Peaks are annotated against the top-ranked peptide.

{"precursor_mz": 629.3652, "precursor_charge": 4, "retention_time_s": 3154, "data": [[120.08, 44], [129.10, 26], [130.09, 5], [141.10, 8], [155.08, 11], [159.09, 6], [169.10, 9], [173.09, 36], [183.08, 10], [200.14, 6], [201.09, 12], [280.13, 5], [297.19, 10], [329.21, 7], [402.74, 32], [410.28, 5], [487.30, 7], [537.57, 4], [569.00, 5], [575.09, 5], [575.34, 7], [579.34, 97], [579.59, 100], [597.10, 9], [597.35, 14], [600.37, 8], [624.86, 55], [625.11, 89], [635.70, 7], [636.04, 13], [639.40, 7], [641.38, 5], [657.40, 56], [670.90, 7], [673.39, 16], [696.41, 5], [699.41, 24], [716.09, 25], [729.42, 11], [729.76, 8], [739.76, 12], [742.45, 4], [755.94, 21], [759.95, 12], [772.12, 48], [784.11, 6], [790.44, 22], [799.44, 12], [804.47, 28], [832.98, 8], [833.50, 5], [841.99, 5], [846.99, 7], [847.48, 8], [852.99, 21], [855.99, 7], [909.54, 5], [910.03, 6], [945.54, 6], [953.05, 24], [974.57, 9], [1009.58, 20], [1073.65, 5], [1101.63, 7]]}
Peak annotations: 579.59 [y20^4 M+1]; 579.34 [y20^4]; 625.11 [prec-NH3^4]; 657.40 [y6]; 624.86 [prec-H2O^4]; 772.12 [y20^3]; 120.08 [imm F]; 173.09 [a2]; 402.74 [y7^2]; 804.47 [y7]; 129.10 [y1-H2O]; 716.09 [y18^3]; 953.05 [y16^2]; 790.44 [b14-H2O^2]; 852.99 [y14^2]; 1009.58 [y17^2]; 673.39 [y17^3]; 597.35 [y21^4 M+1]; 201.09 [b2]; 759.95 [y13^2]; 799.44 [b14^2]; 183.08 [b2-H2O]; 297.19 [int(PAK)]; 597.10 [y21^4]; 169.10 [int(AP)]; 974.57 [y9]; 600.37 [y5]; 141.10 [int(AP-CO)]; 847.48 [b15-NH3^2]; 855.99 [b15^2]; 487.30 [y4]; 329.21 [y6^2]; 639.40 [y6-H2O]; 846.99 [b15-H2O^2]; 635.70 [y16^3]; 910.03 [y15^2 M+1]; 200.14 [int(AK)]; 159.09 [imm W]; 569.00 [y14^3]; 410.28 [int(PAKL)]; 1073.65 [y18^2]; 909.54 [y15^2]; 280.13 [b3-H2O]; 130.09 [y1-NH3]
Assignment: EAPAKLSLWQRFLGLFGIRPSK
Estimated confidence: near certain, 99%
PTMs: none
Elemental formula: C119H188N32O28
Calculated mass: 2513.4271 Da
Bonds covered: 14 of 21
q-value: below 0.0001
Source protein: RNP-1 like RNA-binding protein (Amuc_0967, B2UQR4)
Protein positions: 42-63
Neutral mass: 2513.432 Da
Stretches of unproven order: P3-A4, Q10-L13, R19-K22

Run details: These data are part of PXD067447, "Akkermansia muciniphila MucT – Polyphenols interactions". Origin (species): Akkermansia muciniphila ATCC BAA-835. The sample: strain: MucT (ATCC BAA-835); material: cells; medium: basal medium; treatment: vehicle control; time: 12 h. The protein sample was treated with trypsin for digestion. Precursors were fragmented using HCD; instrument: Orbitrap Exploris 480.